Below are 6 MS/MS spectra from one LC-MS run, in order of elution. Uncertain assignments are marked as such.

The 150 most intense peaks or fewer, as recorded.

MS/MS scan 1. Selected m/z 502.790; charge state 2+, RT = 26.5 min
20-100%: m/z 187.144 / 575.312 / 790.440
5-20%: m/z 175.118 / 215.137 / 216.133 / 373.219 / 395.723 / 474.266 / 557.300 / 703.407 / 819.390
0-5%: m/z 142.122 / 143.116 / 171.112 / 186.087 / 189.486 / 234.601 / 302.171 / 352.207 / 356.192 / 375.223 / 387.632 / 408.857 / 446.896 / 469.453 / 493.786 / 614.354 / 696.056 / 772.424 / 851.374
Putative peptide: LTSKLEWK
Estimated confidence: speculative, 30%
Ion assignments:
187.144 → a2
215.137 → b2
216.133 → int. SK
302.171 → b3
352.207 → y5^2+
395.723 → y6^2+
493.786 → p-18^2+
557.300 → y4-18
575.312 → y4
703.407 → y5
772.424 → y6-18
790.440 → y6

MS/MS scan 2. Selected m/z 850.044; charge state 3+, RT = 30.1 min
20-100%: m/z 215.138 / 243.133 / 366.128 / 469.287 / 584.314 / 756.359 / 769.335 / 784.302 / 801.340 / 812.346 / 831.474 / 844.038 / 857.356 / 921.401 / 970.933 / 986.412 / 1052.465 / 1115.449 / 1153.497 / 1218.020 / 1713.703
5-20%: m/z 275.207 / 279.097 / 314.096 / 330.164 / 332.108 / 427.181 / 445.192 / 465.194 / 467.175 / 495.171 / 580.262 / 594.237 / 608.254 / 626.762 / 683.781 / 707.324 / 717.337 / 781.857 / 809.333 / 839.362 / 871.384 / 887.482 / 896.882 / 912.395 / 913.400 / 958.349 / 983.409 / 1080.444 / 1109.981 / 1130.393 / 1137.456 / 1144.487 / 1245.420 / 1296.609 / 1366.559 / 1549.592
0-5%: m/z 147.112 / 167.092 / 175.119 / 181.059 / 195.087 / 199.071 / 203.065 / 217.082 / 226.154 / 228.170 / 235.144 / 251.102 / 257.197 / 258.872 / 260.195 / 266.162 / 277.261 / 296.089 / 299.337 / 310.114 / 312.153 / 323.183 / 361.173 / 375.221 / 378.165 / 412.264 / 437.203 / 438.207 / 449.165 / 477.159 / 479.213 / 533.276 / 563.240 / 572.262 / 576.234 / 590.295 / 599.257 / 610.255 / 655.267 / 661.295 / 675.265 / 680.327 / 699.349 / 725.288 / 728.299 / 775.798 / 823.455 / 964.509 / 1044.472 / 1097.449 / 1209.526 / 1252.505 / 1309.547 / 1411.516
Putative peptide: IESDYVKPSYGGHEDDGDDGHKK
Estimated confidence: firm, 99%
Ion assignments:
147.112 → y1
167.092 → int. GH-28
195.087 → int. GH
199.071 → int. ES-18
203.065 → int. SD
215.138 → a2
217.082 → int. ES
226.154 → int. KP
228.170 → int. VK
235.144 → y4^2+
243.133 → b2
251.102 → int. SY
257.197 → y2-18
266.162 → int. HK
275.207 → y2
279.097 → int. DY
310.114 → int. DGH
312.153 → b3-18
314.096 → int. ESD-18
323.183 → int. GHK
330.164 → b3
332.108 → int. ESD
366.128 → int. SDY
378.165 → int. DYV
412.264 → y3
427.181 → b4-18
438.207 → int. DGHK
445.192 → b4
465.194 → int. SDYV
469.287 → y4
495.171 → int. ESDY
580.262 → a5
584.314 → y5
599.257 → int. PSYGGH
608.254 → b5
626.762 → y11^2+
655.267 → y12^2+
675.265 → y13-17^2+
683.781 → y13^2+
699.349 → y6
707.324 → b6
717.337 → b13^2+
756.359 → y7
769.335 → y21^3+
781.857 → b14^2+
812.346 → y22^3+
839.362 → b15^2+
844.038 → p-18^3+
857.356 → y16^2+
871.384 → y8
896.882 → b16^2+
912.395 → y17-18^2+
921.401 → y17^2+
970.933 → y18^2+
986.412 → y9
1052.465 → y19^2+
1097.449 → y10-18
1109.981 → y20^2+
1115.449 → y10
1137.456 → b21^2+
1144.487 → y21-18^2+
1153.497 → y21^2+
1218.020 → y22^2+
1252.505 → y11
1296.609 → b12
1309.547 → y12
1366.559 → y13
1713.703 → y16

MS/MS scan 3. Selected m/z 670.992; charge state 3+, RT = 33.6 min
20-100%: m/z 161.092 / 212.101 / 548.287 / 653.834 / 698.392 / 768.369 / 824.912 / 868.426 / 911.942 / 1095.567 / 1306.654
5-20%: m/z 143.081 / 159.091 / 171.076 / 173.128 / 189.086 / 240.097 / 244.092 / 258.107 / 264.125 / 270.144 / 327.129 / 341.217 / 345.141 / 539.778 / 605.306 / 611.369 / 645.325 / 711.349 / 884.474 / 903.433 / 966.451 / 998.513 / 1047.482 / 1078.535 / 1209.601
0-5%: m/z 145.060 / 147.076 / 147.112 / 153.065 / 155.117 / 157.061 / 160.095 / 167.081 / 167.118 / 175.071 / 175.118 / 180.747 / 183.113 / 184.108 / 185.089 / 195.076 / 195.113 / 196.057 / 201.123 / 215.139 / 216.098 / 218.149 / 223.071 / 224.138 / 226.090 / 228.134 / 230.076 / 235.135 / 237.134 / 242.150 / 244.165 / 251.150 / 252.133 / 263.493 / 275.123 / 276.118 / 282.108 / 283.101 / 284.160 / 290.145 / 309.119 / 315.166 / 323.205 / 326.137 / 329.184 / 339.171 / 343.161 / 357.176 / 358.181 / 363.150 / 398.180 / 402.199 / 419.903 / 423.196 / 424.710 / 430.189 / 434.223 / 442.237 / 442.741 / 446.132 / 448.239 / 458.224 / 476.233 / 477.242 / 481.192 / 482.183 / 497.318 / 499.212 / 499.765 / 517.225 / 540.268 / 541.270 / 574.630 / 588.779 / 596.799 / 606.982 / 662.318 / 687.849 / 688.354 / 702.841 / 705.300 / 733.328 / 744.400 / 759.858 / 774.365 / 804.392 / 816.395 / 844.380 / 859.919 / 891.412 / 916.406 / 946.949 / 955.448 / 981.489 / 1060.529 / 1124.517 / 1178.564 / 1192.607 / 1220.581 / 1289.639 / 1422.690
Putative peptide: unknown

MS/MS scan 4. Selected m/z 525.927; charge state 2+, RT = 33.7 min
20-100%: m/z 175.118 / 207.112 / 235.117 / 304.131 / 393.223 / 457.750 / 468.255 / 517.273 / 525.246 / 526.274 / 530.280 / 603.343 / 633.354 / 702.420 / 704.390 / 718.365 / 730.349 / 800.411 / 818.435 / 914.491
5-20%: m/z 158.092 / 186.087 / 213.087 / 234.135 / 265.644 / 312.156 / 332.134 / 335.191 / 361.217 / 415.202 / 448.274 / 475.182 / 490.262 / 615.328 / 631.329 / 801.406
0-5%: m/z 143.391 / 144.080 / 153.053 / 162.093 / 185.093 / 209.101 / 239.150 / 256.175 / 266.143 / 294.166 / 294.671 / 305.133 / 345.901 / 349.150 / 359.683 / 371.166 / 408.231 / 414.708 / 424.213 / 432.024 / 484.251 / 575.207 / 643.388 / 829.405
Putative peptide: no peptide assigned

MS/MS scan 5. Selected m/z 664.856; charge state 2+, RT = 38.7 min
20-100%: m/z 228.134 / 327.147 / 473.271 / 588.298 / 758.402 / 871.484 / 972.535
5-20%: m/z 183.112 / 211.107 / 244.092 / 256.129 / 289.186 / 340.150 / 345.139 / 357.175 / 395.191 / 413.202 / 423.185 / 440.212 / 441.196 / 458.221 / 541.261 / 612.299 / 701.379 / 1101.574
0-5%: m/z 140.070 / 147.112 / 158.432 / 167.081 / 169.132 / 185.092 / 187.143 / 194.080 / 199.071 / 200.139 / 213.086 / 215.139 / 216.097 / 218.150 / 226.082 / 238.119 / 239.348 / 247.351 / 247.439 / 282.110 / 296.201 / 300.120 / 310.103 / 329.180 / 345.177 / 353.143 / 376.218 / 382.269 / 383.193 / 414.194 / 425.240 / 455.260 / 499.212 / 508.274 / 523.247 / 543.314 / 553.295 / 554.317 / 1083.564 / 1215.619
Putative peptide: LNETIGLDPSAAK
Estimated confidence: firm, 99%
Ion assignments:
147.112 → y1
167.081 → int. PS-18
185.092 → int. PS
187.143 → int. TI-28
200.139 → a2
211.107 → b2-17
213.086 → int. DP
215.139 → int. TI
216.097 → int. NE-28
218.150 → y2
226.082 → int. NE-18
228.134 → b2
238.119 → int. PSA-18
244.092 → int. NE
256.129 → int. PSA
282.110 → int. DPS-18
289.186 → y3
300.120 → int. DPS
329.180 → a3
340.150 → b3-17
345.139 → int. NET
357.175 → b3
376.218 → y4
383.193 → int. GLDP
413.202 → int. LDPS
440.212 → b4-18
441.196 → b4-17
455.260 → y5-18
458.221 → b4
473.271 → y5
553.295 → b5-18
588.298 → y6
701.379 → y7
758.402 → y8
871.484 → y9
972.535 → y10
1083.564 → y11-18
1101.574 → y11
1215.619 → y12

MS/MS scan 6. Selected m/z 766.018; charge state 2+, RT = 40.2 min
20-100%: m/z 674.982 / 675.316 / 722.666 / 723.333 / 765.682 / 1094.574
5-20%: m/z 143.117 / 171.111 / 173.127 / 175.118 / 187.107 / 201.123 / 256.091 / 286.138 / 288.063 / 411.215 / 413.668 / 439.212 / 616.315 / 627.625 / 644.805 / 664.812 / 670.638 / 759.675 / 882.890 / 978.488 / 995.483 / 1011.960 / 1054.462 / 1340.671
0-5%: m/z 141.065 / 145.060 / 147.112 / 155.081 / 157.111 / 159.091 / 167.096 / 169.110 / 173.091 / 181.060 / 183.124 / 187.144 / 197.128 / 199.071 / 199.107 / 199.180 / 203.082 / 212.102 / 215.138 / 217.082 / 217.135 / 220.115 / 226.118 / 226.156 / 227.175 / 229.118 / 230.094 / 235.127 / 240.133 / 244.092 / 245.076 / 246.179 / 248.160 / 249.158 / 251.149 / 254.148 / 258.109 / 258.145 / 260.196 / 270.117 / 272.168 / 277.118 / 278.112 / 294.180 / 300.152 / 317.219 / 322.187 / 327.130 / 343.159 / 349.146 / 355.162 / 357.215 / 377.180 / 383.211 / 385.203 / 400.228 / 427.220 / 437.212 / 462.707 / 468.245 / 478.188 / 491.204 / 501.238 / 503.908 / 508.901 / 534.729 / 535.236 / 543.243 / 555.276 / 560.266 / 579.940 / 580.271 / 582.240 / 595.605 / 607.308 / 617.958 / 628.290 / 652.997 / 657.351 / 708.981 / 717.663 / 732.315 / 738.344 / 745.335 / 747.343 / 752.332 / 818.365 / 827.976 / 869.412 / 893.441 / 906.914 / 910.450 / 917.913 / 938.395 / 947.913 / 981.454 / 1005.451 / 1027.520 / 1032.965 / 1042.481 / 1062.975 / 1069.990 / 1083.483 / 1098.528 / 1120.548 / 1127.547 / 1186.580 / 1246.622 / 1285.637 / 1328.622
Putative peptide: unidentified

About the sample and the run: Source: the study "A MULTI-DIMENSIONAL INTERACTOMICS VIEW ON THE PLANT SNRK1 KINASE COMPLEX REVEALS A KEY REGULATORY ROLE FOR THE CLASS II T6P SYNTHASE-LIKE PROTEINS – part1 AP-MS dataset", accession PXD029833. Origin (species): Arabidopsis thaliana. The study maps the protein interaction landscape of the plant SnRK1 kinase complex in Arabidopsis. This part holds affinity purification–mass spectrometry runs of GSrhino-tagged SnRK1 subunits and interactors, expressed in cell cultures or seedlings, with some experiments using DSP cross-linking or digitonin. The proteins underwent trypsin digestion.